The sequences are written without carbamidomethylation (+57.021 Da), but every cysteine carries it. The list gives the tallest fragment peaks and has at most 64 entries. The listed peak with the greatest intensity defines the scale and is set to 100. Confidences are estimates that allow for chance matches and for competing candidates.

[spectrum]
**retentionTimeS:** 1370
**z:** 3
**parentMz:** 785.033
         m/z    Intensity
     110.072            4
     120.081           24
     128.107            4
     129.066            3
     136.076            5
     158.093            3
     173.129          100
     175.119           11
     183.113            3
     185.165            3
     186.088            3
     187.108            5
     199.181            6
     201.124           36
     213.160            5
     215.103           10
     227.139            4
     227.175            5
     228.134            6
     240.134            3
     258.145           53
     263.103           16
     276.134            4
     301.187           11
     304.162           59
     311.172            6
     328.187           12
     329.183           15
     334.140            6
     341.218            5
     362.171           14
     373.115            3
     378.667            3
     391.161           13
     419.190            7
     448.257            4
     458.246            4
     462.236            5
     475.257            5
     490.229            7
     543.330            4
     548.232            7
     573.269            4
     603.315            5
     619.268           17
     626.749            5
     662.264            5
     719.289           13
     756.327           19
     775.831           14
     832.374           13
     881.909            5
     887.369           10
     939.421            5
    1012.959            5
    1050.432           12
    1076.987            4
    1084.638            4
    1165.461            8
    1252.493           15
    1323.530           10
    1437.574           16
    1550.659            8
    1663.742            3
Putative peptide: SLGAFDVLLNASDYMHAEDER, probability 99%
Mods: none
Elemental formula: C101H153N27O36S
Calculated mass: 2352.0692 Da
Backbone bonds with an ion: 19 of 20
From protein: Glideosome-associated protein 40, putative (PF3D7_0515700, Q8I3V1)
Protein's organism: Plasmodium falciparum
Neutral mass: 2352.077 Da
Order not shown by the fragments: S1-L2
Peak assignments:
mz,ion
110.072,immonium H
120.081,immonium F
129.066,int(GA)
136.076,immonium Y
158.093,y1-NH3
173.129,a2
175.119,y1
183.113,b2-H2O
185.165,int(VL-CO)
186.088,int(NA)
187.108,int(DV-CO)
199.181,int(LL-CO)
201.124,b2
213.160,int(VL)
215.103,int(DV)
227.175,int(LL)
228.134,int(LN)
240.134,b3-H2O
258.145,b3
263.103,int(FD)
276.134,int(GAF)
301.187,a4
304.162,y2
311.172,b4-H2O
328.187,int(DVL)
329.183,b4
334.140,int(AFD)
341.218,int(LLN)
362.171,int(FDV)
378.667,y6++
391.161,int(GAFD)
419.190,y3
475.257,int(FDVL)
548.232,y4
573.269,b6-H2O
619.268,y5
626.749,y10++
662.264,y11++
719.289,y12++
756.327,y6
775.831,y13++
832.374,y14++
881.909,y15++
887.369,y7
939.421,y16++
1012.959,y17++
1050.432,y8
1076.987,y19++
1165.461,y9
1252.493,y10
1323.530,y11
1437.574,y12
1550.659,y13
1663.742,y14

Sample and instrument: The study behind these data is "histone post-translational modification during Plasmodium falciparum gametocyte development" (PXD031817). The sample was taken from Plasmodium falciparum 3D7. Sample details: strain: 3D7; material: gametocytes; extract: acid-extracted histones, in-gel digest. Cleaved with trypsin. Source instrument: Q Exactive Plus.